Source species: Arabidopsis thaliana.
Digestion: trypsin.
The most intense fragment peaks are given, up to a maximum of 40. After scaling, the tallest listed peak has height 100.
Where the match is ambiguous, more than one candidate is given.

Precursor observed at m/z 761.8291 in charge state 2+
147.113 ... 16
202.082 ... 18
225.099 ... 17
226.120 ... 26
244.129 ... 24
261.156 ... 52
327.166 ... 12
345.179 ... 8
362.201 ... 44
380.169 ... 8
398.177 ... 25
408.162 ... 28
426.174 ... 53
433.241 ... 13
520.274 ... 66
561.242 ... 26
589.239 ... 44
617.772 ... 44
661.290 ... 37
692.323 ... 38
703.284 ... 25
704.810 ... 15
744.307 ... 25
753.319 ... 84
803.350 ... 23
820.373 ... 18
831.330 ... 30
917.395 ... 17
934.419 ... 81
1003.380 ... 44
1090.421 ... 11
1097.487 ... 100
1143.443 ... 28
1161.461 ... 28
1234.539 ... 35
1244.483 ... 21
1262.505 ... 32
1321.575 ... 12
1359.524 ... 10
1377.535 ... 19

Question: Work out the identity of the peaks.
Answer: y1 +K 147.113, y2 +N 261.156, y3 +T 362.201, y4 +A 433.241, y5 +S 520.274, y7 +GD 692.323, y8 +Q 820.373, y9 +N 934.419, y10 +Y 1097.487, y11 +H 1234.539, y11^2 617.772, y12 +S 1321.575, y12^2 661.290, y13^2 +S 704.810, b2 +NS 202.082, b4 +SH 426.174, b5 +Y 589.239, b6 +N 703.284, b7 +Q 831.330, b9 +GD 1003.380, b10 +S 1090.421, b11 +A 1161.461, b12 +T 1262.505, y2-NH3 244.129, y3-NH3 345.179, y8-NH3 803.350, y9-NH3 917.395, b4-H2O 408.162, b11-H2O 1143.443, b12-H2O 1244.483, b13-NH3 1359.524, a4 398.177, a5 561.242, precursor-NH3^2 753.319, int. SH 225.099

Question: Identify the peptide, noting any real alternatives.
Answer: NSSHYNQGDSATNK (high)